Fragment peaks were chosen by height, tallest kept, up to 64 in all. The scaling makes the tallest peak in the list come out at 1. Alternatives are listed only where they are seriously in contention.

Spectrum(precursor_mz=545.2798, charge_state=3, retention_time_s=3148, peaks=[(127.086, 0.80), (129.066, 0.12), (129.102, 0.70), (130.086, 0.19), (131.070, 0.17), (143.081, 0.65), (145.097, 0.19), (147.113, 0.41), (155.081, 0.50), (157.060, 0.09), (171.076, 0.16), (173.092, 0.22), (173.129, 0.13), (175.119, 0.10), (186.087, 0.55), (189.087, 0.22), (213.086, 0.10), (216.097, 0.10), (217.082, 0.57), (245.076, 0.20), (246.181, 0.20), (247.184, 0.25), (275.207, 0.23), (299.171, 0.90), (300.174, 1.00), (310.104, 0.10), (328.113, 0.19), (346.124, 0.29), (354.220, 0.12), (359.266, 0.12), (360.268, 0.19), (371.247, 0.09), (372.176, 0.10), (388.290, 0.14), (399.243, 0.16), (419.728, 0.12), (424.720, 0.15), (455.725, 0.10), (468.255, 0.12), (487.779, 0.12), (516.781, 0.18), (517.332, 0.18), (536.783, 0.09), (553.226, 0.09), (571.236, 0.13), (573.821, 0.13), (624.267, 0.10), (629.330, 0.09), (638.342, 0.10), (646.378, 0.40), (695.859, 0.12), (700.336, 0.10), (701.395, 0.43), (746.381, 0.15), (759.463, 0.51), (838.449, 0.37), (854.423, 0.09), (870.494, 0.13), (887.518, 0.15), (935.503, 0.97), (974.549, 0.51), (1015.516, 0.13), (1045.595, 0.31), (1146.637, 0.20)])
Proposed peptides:
  AATDETASQLEELKK | very high, 99%
Molecular formula: C68H116N18O28; Monoisotopic mass: 1632.8206 Da; Precursor mass error: -1.9 ppm; Share of listed intensity explained: 37%; Bond coverage: 13 of 14; Organism: Marchantia polymorpha; Order taken from the database: none
Matched peaks:
147.113	y1
275.207	y2
388.290	y3
517.332	y4
646.378	y5
759.463	y6
887.518	y7
974.549	y8
487.779	y8(2+)
1045.595	y9
1146.637	y10
573.821	y10(2+)
638.342	y11(2+)
695.859	y12(2+)
746.381	y13(2+)
143.081	b2
129.102	y1-18
130.086	y1-17
870.494	y7-17
571.236	b6-18
328.113	internal TDE-18
346.124	internal TDE
372.176	internal LEE

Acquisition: The biological material was derived from Marchantia polymorpha. Digestion enzyme: trypsin. The instrument was Orbitrap Exploris 480, and the fragmentation method was HCD.